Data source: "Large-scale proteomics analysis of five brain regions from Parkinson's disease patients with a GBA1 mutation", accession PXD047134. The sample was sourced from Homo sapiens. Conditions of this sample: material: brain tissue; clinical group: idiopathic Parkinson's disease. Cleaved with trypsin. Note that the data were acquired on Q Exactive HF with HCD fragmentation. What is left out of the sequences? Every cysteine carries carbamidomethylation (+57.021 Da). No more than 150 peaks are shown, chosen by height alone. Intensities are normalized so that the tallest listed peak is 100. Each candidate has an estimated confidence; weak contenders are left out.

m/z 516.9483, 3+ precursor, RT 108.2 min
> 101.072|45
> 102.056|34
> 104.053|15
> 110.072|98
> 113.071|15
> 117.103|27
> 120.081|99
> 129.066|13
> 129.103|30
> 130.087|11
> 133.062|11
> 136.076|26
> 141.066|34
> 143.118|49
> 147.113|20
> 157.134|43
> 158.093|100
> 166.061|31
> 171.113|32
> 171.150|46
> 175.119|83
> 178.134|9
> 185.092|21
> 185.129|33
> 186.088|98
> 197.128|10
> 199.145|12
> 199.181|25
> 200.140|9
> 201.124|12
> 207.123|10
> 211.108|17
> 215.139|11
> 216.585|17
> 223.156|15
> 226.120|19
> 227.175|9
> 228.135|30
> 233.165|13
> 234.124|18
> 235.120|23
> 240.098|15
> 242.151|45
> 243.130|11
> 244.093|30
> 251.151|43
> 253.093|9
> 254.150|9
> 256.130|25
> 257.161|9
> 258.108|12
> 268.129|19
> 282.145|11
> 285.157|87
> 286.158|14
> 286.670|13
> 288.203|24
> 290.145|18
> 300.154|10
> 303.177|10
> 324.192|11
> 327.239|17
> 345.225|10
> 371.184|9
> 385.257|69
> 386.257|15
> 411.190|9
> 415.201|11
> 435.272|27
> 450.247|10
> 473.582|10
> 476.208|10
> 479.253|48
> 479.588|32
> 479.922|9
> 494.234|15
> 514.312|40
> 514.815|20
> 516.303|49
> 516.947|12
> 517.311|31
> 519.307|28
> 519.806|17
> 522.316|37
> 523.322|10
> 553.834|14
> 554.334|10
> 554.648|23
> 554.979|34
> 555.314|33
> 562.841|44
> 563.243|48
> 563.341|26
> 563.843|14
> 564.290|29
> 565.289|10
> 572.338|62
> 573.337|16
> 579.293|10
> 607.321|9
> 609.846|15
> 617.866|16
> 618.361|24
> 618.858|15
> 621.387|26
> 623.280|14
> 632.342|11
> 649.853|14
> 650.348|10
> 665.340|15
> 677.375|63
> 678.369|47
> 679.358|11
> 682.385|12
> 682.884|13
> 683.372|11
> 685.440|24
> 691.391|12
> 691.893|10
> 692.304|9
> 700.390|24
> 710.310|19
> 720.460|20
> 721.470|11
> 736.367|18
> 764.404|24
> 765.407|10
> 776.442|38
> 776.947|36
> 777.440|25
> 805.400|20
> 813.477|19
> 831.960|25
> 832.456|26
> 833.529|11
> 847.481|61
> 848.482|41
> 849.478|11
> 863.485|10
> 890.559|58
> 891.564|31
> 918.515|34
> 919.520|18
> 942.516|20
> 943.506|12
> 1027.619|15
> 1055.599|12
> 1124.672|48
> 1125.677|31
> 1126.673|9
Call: LHDQLELQHFLR, confident
Theoretical neutral mass: 1547.8209 Da
Mass error: +1.4 ppm
Bonds covered: 10 of 11
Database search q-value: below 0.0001
Protein: Spectrin beta chain, non-erythrocytic 4 (SPTBN4, Q9H254)
Residues whose order the peaks leave open: D3-Q4
Annotated peaks: 101.072 -> imm(Q); 102.056 -> imm(E); 110.072 -> imm(H); 120.081 -> imm(F); 158.093 -> y1-NH3; 175.119 -> y1; 223.156 -> a2; 251.151 -> b2; 286.670 -> y4++; 288.203 -> y2; 435.272 -> y3; 479.253 -> y11+++; 479.588 -> y11+++ 13C; 479.922 -> y11+++ 13C2; 494.234 -> b4; 516.947 -> parent+++; 572.338 -> y4; 573.337 -> y4 13C; 607.321 -> b5; 649.853 -> y10++; 679.358 -> b11-NH3++; 683.372 -> y5-NH3; 700.390 -> y5; 736.367 -> b6; 813.477 -> y6; 942.516 -> y7; 1055.599 -> y8
Further peaks fit a co-eluting peptide: NAVVQGLEQPHGLVVHPLR, charge 4, m/z 516.54; its peaks: 186.088 -> b2; 285.157 -> b3; 385.257 -> y3; 522.316 -> y4; 621.387 -> y5; 682.385 -> b7; 890.559 -> y8; 1027.619 -> y9; 1124.672 -> y10